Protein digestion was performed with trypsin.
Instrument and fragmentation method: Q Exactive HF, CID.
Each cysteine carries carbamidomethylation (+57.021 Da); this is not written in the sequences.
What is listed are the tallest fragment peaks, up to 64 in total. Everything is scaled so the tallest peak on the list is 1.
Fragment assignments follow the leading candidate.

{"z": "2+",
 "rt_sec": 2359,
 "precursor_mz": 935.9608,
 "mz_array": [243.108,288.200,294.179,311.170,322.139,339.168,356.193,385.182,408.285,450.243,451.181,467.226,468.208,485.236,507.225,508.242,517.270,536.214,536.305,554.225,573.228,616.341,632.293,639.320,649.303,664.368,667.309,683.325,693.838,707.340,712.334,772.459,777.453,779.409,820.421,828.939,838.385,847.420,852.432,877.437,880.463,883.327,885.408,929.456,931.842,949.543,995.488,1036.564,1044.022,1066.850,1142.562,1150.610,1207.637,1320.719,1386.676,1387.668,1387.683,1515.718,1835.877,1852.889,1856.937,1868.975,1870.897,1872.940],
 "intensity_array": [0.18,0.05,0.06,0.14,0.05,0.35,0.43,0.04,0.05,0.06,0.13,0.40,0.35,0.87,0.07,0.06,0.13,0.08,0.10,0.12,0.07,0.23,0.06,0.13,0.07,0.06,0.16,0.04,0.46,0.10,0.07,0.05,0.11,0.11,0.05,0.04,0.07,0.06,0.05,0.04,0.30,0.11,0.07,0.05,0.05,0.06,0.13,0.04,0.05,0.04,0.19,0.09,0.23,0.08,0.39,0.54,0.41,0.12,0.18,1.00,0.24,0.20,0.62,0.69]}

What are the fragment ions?
288.200,y2 +LR
517.270,y4 +ND
616.341,y5 +V
779.409,y6 +Y
880.463,y7 +T
995.488,y8 +D
1142.562,y9 +F
1386.676,y11 +PF
693.838,y11^2+
1515.718,y12 +E
243.108,b2 +QN
356.193,b3 +L
485.236,b4 +E
339.168,b3-NH3
467.226,b4-H2O
468.208,b4-NH3
712.334,b6-NH3
1870.897,precursor
507.225,PFFD internal
1387.668,y11 isotope
1387.683,y11 isotope

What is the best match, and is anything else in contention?
QNLEPFFDTYVNDLR 99%